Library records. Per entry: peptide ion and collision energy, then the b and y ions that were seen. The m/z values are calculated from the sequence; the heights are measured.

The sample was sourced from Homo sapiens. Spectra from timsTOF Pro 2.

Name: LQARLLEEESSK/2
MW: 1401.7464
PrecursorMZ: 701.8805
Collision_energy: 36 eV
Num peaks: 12
234.145 100 y2+
313.187 76 b3+
321.177 14 y3+
450.219 42 y4+
469.288 75 b4+
579.262 35 y5+
824.499 38 b7+
953.541 45 b8+
1082.584 60 b9+
1161.611 28 y10+
1169.616 75 b10+
1256.648 34 b11+

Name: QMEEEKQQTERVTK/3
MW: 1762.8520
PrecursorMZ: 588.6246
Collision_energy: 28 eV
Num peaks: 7
623.841 100 y10++
632.373 61 y5+
647.234 51 b5+
733.420 71 y6+
752.884 88 y12++
818.404 56 y13++
861.479 68 y7+

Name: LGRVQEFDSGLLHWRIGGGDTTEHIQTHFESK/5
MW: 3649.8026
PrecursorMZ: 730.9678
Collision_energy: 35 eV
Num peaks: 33
234.145 39 y2+
327.214 29 b3+
363.187 31 y3+
415.730 31 b7++
473.243 33 b8++
495.256 41 y8++
510.256 42 y4+
516.759 30 b9++
545.270 61 b10++
554.341 32 b5+
563.786 100 y9++
647.315 27 y5+
658.354 30 b12++
683.383 39 b6+
729.355 35 y12++
748.362 21 y6+
815.379 25 y14++
830.452 40 b7+
843.890 34 y15++
876.421 43 y7+
928.942 28 y17++
945.479 31 b8+
989.505 17 y8+
1032.511 28 b9+
1089.532 33 b10+
1097.561 32 b20++
1100.032 19 y19++
1168.562 16 y20++
1198.609 31 b22++
1202.616 26 b11+
1263.130 6 b23++
1315.700 20 b12+
1457.702 18 y12+

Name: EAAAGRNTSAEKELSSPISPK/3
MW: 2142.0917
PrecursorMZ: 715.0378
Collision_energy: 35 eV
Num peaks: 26
331.198 49 y3+
343.161 71 b4+
386.191 22 b8++
529.747 48 b11++
541.334 32 y5+
593.794 46 b12++
607.835 43 y11++
628.366 21 y6+
643.354 34 y12++
658.315 100 b13++
686.870 35 y13++
714.857 48 b14++
715.398 10 y7+
758.374 37 b15++
794.415 52 y15++
828.483 48 y8+
850.416 33 b17++
858.406 24 b9+
906.958 31 b18++
929.444 14 b10+
950.474 51 b19++
957.525 58 y9+
972.013 55 y19++
1058.486 25 b11+
1186.581 20 b12+
1428.708 35 b14+

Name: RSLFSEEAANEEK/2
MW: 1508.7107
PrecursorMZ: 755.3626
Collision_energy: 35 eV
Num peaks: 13
276.155 79 y2+
405.198 48 y3+
504.293 70 b4+
519.241 100 y4+
590.278 9 y5+
720.367 54 b6+
790.358 46 y7+
849.410 38 b7+
920.447 78 b8+
991.484 18 b9+
1105.527 42 b10+
1234.570 53 b11+
1363.612 36 b12+

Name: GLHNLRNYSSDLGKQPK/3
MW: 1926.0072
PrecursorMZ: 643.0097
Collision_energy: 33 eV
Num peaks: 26
244.166 68 y2+
308.172 51 b3+
335.716 69 y6++
346.204 96 b6++
393.229 85 y7++
422.215 77 b4+
484.757 66 b8++
500.319 40 y4+
528.273 86 b9++
557.341 42 y5+
571.789 38 b10++
629.302 100 b11++
670.425 60 y6+
685.844 71 b12++
696.865 77 y12++
714.355 50 b13++
753.407 85 y13++
778.402 55 b14++
785.452 50 y7+
805.443 26 b7+
810.429 54 y14++
842.432 67 b15++
872.484 38 y8+
878.958 56 y15++
959.516 40 y9+
968.506 34 b8+